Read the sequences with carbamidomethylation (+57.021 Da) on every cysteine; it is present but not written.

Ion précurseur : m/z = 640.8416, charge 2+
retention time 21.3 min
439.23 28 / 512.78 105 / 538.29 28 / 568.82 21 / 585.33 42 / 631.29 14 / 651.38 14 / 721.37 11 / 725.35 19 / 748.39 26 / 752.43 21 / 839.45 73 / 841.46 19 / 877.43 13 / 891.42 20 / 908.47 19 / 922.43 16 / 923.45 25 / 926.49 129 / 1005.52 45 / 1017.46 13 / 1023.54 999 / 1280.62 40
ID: SGLPSSTIVYEK (0.99)
Molecular formula: C57H93N13O20; Precursor error: +2.1 ppm; Intensity explained: 82%; Bond coverage: 9 of 11; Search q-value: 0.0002; Neutral mass: 1279.669 Da; Stretches of unproven order: S1-G2, E11-K12
Labelled peaks:
* 1023.54 = y(9)
* 926.49 = y(8)
* 839.45 = y(7)
* 1005.52 = b(10)
* 585.33 = internal PSSTIV
* 538.29 = y(4)
* 439.23 = y(3)
* 752.43 = y(6)
* 568.82 = y(10) 2+
* 908.47 = y(8)-H2O
* 651.38 = y(5)

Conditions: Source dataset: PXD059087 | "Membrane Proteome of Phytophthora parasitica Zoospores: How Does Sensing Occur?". The biological source of the sample is Phytophthora nicotianae. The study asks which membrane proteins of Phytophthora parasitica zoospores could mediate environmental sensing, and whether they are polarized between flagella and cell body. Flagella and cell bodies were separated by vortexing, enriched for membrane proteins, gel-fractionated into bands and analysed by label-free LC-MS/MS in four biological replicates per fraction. Recorded for this sample: material: zoospore flagella membrane fraction; time: zoospore stage; medium: V8 liquid medium, then 2% water agar for 7 days, zoospores released in water; extract: membrane-enriched (Mem-PER), SDS-PAGE gel band in-gel tryptic digest. Enzyme used for proteolysis: trypsin. MS used: timsTOF Pro.